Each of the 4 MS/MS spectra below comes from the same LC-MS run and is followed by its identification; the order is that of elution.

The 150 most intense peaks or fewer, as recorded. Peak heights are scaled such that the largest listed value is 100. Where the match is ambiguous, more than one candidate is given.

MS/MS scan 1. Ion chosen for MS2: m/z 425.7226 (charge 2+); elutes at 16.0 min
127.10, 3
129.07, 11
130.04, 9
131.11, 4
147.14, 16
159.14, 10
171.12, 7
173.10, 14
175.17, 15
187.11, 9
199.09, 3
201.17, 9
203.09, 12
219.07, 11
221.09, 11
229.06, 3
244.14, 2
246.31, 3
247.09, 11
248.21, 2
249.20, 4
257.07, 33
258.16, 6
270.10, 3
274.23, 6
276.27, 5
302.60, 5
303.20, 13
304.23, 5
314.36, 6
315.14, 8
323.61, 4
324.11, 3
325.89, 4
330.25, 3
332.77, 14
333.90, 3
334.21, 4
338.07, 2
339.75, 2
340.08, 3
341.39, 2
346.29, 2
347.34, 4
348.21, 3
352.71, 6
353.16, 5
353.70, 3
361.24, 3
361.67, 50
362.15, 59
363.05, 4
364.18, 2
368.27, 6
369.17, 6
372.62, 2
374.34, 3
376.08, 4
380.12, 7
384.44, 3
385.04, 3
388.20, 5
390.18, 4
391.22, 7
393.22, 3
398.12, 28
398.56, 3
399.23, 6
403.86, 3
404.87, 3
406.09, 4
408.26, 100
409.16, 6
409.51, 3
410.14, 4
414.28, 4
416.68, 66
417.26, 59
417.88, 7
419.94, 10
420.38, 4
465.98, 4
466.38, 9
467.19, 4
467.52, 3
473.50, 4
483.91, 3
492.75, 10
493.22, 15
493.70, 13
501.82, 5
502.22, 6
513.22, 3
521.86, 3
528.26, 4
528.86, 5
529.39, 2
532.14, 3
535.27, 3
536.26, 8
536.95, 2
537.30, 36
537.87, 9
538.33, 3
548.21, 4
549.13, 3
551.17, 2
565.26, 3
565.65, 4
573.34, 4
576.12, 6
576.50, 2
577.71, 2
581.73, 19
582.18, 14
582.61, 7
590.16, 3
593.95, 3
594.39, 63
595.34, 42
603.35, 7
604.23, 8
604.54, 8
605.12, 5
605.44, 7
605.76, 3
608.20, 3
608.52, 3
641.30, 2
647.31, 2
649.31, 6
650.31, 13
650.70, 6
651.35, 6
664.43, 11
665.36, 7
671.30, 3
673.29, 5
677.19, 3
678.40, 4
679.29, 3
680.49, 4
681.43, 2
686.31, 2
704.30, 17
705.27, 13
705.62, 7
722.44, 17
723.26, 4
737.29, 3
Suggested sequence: GAQGAYGVK
P(correct): 99%
Chemical formula: C37H59N11O12
Backbone bonds with an ion: 6 of 8
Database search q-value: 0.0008
Residues whose order the peaks leave open: G1-A2, G7-V8
Assignments: 129.07 = b2, 147.14 = y1, 257.07 = b3, 303.20 = y3, 362.15 = y7++, 416.68 = parent-H2O++, 466.38 = y4, 467.19 = y4 iso1, 537.30 = y5, 548.21 = b6, 594.39 = y6, 686.31 = b8-H2O, 704.30 = b8, 722.44 = y7, 723.26 = y7 iso1

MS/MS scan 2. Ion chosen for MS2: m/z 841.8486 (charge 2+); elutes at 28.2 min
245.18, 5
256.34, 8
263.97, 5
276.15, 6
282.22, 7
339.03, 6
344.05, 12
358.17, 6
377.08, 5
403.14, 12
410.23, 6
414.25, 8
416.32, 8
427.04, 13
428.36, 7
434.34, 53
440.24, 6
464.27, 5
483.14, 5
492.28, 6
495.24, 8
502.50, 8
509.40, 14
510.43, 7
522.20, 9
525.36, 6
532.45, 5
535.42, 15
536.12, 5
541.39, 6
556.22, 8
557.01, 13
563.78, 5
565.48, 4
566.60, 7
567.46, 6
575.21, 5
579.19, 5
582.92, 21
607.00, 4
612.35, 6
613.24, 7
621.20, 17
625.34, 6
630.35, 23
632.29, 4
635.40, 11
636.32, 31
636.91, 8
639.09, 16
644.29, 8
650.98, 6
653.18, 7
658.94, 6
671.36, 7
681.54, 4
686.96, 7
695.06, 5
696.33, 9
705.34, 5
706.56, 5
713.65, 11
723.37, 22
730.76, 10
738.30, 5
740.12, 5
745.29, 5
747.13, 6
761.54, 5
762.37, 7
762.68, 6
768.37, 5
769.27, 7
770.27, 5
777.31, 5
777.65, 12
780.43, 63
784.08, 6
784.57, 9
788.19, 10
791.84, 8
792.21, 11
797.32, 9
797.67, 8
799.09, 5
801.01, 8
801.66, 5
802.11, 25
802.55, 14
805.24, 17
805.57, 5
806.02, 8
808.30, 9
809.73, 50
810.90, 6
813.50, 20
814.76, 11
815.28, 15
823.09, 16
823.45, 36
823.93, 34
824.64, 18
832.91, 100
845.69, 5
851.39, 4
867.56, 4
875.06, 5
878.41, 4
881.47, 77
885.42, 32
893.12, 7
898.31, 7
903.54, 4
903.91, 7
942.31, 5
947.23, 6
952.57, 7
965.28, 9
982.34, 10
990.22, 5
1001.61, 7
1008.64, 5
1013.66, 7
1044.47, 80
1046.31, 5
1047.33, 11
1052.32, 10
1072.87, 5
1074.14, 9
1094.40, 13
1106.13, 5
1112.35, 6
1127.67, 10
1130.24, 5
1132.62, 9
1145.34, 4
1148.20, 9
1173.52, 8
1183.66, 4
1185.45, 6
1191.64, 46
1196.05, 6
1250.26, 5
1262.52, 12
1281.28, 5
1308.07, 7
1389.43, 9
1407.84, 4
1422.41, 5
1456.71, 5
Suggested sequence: GTDM[Oxidation]AM[Oxidation]YTGSTTGTTR
P(correct): 99%
Chemical formula: C65H107N19O29S2
Backbone bonds with an ion: 11 of 15
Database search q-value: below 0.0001
Residues whose order the peaks leave open: T2-M4, G13-T14, T15-R16
Assignments: 276.15 = y2, 403.14 = b4-H2O, 416.32 = y4-H2O, 434.34 = y4, 464.27 = a5, 492.28 = b5, 535.42 = y5, 621.20 = b6-H2O, 636.32 = y6, 639.09 = b6, 723.37 = y7, 762.37 = y8-H2O, 780.43 = y8, 802.11 = b7, 813.50 = y15++, 832.91 = parent-H2O++, 881.47 = y9, 885.42 = b8-H2O, 942.31 = b9-H2O, 1044.47 = y10, 1047.33 = b10, 1173.52 = y11-H2O, 1191.64 = y11, 1262.52 = y12, 1389.43 = b14-H2O

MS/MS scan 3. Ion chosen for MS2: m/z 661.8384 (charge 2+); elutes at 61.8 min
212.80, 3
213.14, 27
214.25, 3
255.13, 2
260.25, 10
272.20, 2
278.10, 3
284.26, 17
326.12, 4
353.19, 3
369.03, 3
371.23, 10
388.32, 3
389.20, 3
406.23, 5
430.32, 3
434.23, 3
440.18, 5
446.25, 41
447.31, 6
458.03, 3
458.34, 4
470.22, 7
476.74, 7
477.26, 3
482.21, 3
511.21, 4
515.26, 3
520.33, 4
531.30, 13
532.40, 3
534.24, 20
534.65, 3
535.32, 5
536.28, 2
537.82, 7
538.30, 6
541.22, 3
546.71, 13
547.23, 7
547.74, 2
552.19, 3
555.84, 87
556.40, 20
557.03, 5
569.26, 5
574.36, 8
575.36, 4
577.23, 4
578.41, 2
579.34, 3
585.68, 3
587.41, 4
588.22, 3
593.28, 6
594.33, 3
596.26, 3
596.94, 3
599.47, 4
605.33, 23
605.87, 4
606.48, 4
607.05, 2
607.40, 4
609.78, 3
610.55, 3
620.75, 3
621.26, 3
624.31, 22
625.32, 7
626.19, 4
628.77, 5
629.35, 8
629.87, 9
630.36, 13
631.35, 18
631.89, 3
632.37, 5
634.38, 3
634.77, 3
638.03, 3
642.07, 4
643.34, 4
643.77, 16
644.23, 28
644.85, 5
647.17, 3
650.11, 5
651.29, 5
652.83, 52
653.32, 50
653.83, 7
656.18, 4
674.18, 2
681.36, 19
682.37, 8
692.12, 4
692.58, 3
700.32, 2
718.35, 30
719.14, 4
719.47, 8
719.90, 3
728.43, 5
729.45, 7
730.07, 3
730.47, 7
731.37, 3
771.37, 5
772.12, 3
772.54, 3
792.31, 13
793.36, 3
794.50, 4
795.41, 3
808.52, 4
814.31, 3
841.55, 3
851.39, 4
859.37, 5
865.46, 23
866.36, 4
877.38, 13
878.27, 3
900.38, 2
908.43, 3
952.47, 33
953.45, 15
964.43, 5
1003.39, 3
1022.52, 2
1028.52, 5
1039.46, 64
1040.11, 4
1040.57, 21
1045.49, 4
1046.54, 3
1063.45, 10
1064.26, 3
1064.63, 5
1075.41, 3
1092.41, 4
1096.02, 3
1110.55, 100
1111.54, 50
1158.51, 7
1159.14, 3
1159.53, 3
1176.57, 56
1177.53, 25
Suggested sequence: LVASSM[Oxidation]SGQWLK
P(correct): 99%
Chemical formula: C58H95N15O18S
Backbone bonds with an ion: 10 of 11
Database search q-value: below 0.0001
Residues whose order the peaks leave open: L1-V2
Assignments: 213.14 = b2, 260.25 = y2, 284.26 = b3, 353.19 = b4-H2O, 371.23 = b4, 446.25 = y3, 447.31 = y3 iso1, 458.34 = b5, 546.71 = y10-H2O++, 555.84 = y10++, 574.36 = y4, 575.36 = y4 iso1, 605.33 = b6, 631.35 = y5, 652.83 = parent-H2O++, 718.35 = y6, 859.37 = b9-H2O, 865.46 = y7, 866.36 = y7 iso1, 877.38 = b9, 878.27 = b9 iso1, 952.47 = y8, 953.45 = y8 iso1, 1039.46 = y9, 1045.49 = b10-H2O, 1063.45 = b10, 1064.26 = b10 iso1, 1110.55 = y10, 1111.54 = y10 iso1, 1158.51 = b11-H2O, 1176.57 = b11, 1177.53 = b11 iso1

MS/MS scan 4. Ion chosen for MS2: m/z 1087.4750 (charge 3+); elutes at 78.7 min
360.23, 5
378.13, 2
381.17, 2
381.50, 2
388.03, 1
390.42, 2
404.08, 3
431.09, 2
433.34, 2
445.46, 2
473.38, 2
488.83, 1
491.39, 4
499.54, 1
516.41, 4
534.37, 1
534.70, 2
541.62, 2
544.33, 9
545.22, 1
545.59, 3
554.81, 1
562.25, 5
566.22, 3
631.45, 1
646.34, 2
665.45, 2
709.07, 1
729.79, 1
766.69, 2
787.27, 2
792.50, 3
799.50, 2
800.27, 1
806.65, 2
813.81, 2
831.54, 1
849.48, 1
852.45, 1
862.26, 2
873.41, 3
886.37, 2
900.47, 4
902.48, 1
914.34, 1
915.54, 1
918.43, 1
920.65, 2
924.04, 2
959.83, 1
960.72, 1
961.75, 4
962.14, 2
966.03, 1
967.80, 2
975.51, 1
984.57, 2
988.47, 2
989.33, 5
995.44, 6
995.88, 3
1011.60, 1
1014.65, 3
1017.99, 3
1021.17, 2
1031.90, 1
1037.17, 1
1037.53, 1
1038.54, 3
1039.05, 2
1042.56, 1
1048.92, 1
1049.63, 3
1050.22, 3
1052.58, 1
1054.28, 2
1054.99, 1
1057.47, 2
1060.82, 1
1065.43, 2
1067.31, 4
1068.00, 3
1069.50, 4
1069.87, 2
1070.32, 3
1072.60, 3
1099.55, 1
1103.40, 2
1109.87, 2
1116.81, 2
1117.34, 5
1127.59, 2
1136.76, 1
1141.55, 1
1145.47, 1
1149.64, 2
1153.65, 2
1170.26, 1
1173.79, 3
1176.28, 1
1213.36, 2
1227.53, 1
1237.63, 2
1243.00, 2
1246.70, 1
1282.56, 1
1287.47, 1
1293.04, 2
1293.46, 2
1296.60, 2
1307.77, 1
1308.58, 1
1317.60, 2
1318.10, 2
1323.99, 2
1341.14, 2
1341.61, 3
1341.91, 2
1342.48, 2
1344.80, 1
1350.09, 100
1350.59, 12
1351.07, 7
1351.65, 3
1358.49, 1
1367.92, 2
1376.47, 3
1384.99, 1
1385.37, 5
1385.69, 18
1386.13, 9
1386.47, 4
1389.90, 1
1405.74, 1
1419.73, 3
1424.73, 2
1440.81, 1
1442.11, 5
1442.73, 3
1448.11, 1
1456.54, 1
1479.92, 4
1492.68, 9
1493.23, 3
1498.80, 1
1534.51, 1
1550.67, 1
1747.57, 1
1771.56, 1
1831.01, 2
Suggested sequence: LYTLAPQQIVSC[Carbamidomethyl]DHTDM[Oxidation]GC[Carbamidomethyl]NGGNTETAYK
P(correct): 90%
Chemical formula: C135H210N38O50S3
Backbone bonds with an ion: 8 of 28
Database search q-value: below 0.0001
Residues whose order the peaks leave open: L1-Y2, P6-Q7, I9-V10, S11-H14, T15-K29
Assignments: 360.23 = b3-H2O, 491.39 = b4, 544.33 = b5-H2O, 545.22 = b5-H2O iso1, 562.25 = b5, 787.27 = b7, 813.81 = b14++, 1067.31 = y19++, 1127.59 = b10, 1173.79 = y21++, 1350.09 = y24++, 1385.69 = y25++, 1442.11 = y26++, 1492.68 = y27++

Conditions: Sample source (organism): Prymnesium parvum. Recorded for this sample: strain: 12B1; material: lyophilized cell pellet; extract: tryptic peptides (urea/SDS lysate). Proteins were cut into peptides with trypsin. Fragmentation by CID; spectra measured on Orbitrap Fusion. Low-resolution MS/MS; allow 0.5 m/z on fragment masses.